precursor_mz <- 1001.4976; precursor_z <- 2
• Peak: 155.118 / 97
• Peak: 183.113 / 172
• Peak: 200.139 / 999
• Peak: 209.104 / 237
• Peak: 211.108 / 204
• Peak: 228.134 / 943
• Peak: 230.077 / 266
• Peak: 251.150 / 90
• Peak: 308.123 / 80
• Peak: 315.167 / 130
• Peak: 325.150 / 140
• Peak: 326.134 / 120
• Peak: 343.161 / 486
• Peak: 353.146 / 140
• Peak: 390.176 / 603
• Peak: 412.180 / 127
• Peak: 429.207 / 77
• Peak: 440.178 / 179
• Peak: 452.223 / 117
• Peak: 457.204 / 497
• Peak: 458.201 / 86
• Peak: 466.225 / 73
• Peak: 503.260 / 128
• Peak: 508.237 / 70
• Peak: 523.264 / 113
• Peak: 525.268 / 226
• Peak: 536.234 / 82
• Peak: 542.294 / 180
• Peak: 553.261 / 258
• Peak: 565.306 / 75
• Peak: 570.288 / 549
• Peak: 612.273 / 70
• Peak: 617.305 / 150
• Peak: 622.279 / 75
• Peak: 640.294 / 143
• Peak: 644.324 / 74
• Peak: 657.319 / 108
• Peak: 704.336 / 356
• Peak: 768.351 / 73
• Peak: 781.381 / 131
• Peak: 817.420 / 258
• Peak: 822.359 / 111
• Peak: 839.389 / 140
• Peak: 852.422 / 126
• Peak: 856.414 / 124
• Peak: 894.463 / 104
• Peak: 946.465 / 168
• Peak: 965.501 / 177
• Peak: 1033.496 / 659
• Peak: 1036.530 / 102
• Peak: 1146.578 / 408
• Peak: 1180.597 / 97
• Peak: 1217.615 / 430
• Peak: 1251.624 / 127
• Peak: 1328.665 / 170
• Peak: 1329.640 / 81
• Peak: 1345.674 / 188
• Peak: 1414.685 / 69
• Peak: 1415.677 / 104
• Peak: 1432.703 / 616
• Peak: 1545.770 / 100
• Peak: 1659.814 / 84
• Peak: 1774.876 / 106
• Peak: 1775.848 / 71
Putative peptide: NLDNLSQALSELSNLHAY (99%)
Formula: C86H136N24O31
Calculated monoisotopic mass: 2000.9803 Da
Precursor error: +0.2 ppm
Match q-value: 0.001
Organism: Taeniopygia guttata
Precursor neutral mass: 2000.981 Da
Termini: one end was not made by the enzyme
Order not shown by the fragments: N1-L2, H16-Y18
Marked peaks: 200.139 [a2], 228.134 [b2], 1033.496 [y9], 1432.703 [y13], 390.176 [y3], 570.288 [b5], 457.204 [b4], 343.161 [b3], 1217.615 [y11], 1146.578 [y10], 704.336 [y6], 230.077 [int DN], 553.261 [b5-17], 817.420 [y7], 209.104 [int HA], 211.108 [b2-17], 1345.674 [y12], 542.294 [a5], 440.178 [b4-17], 946.465 [y8], 617.305 [y5], 640.294 [b6-17], 325.150 [b3-18], 839.389 [b8-17], 315.167 [a3], 503.260 [y4], 856.414 [b8], 326.134 [b3-17], 452.223 [int SNLH], 657.319 [b6], 1415.677 [y13-17], 251.150 [int LH], 429.207 [a4], 768.351 [b7-17], 1414.685 [y13-18]

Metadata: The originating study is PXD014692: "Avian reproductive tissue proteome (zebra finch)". Taxon: Taeniopygia guttata. Gonads dounced in RIPA buffer, 150 µg protein run on NuPAGE gel, 4 molecular-weight fractions per sample, in-gel trypsin digestion, StageTip desalting; EASY-nLC 1200 C18 215-min gradient, Q Exactive HF Top20 DDA, MaxQuant LFQ. The sample: run type: fraction series; extract: RIPA buffer protein extract, SDS-PAGE in-gel tryptic digest. The peptides result from digestion with trypsin. Fragmentation: HCD.